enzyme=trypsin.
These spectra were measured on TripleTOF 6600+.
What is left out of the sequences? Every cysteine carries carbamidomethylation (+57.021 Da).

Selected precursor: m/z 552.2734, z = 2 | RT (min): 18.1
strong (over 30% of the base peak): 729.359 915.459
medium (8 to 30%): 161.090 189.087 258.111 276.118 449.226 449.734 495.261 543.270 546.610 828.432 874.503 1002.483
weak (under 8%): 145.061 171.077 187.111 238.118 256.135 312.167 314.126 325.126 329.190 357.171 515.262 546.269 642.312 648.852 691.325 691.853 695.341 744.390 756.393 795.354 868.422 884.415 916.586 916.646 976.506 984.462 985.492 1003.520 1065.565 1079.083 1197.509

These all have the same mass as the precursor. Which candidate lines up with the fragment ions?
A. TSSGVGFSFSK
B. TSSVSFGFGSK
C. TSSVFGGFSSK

Option: B; peptide: TSSVSFGFGSK. b and y ions that find a matching peak: 5 for A, 8 for B and 6 for C.

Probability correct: 0.99
Peak identities: 145.061 = int. GS, 161.090 = a2, 171.077 = b2-H2O, 189.087 = b2, 258.111 = b3-H2O, 276.118 = b3, 357.171 = b4-H2O, 449.226 = y9-H2O^2, 495.261 = y5, 543.270 = parent-H2O^2, 642.312 = y6, 729.359 = y7, 795.354 = b8-H2O, 828.432 = y8, 915.459 = y9, 984.462 = y10-H2O, 1002.483 = y10